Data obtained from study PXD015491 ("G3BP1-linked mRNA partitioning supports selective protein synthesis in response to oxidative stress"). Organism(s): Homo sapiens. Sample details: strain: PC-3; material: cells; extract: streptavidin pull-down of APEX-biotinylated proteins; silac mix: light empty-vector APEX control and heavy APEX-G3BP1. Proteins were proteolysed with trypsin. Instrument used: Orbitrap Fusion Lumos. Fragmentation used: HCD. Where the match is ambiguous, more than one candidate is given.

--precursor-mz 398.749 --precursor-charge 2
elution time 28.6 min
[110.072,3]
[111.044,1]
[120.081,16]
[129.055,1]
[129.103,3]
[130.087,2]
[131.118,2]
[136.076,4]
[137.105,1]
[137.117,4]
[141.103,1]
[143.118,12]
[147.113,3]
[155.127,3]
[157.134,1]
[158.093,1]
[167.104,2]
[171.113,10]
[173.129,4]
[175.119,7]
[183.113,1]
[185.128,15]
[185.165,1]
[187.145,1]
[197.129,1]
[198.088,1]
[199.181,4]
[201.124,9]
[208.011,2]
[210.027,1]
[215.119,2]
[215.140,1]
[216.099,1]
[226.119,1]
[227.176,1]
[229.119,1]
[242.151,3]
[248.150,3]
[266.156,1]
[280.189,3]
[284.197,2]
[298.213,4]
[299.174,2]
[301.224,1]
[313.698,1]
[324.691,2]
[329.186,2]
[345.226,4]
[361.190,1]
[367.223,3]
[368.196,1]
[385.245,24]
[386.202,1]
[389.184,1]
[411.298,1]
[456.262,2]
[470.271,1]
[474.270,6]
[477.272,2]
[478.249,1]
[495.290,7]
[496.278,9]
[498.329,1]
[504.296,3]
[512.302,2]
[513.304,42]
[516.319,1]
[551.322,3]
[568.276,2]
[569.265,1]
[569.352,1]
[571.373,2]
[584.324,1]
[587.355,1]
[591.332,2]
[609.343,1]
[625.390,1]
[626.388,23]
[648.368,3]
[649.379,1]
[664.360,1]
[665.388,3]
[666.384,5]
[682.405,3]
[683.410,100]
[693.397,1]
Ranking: {"LGLQSLR(+10.01)": "99%"}
PTMs: a heavy SILAC label on R7 | Chemical formula: C28[13C]6H63N7[15N]4O10 | Bonds covered: 6 of 6 | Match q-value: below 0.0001 | Measured neutral mass: 795.483 Da
Fragment matches: 683.410 y6, 513.304 y4, 385.245 y3, 626.388 y5, 185.128 y1, 143.118 a2, 171.113 b2, 201.124 SL internal, 496.278 y4-NH3, 495.290 y4-H2O, 666.384 y6-NH3, 173.129 SL-CO internal, 298.213 y2, 242.151 LQ internal, 248.150 y4-H2O^2, 299.174 GLQ internal, 284.197 b3, 329.186 LQS internal, 313.698 y5^2, 183.113 SL-H2O internal, 216.099 QS internal, 198.088 QS-H2O internal, 386.202 GLQS internal